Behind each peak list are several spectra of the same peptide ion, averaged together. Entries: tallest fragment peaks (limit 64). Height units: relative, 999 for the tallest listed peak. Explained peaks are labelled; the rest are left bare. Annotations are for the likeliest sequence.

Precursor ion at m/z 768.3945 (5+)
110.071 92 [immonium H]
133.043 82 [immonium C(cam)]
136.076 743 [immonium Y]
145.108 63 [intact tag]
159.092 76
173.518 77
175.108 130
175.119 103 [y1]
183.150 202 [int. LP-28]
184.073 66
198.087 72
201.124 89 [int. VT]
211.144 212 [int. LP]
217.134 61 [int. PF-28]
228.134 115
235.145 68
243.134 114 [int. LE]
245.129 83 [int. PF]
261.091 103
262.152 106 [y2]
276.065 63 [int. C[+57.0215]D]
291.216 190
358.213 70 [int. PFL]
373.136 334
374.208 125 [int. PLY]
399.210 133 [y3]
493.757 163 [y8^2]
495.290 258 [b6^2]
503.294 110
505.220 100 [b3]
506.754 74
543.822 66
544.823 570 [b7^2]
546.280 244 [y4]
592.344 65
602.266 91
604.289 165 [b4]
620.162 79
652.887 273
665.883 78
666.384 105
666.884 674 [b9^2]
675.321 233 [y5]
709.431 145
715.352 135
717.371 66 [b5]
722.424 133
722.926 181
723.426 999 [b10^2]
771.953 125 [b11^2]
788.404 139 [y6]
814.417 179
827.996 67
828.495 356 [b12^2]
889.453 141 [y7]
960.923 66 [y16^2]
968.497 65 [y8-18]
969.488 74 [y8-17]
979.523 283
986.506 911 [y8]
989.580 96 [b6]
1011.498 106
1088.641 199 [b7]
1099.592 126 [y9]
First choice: [+144.1021]-DMNVIK[+144.1021]VPFLPLYVTTC[+57.0215]DNDDLPTLEFHSR
Posterior probability: 99%
Could also be: none close
Chemical formula: C167[13C]6H269N41[15N]2O51S2; Theoretical neutral mass: 3836.9361 Da; Intensity explained: 70%; Residues whose order the peaks leave open: D1-N3, P8-F9, Y13-V14, T15-D21

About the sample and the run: This sample is of Plasmodium falciparum origin. Spectra were acquired by HCD fragmentation.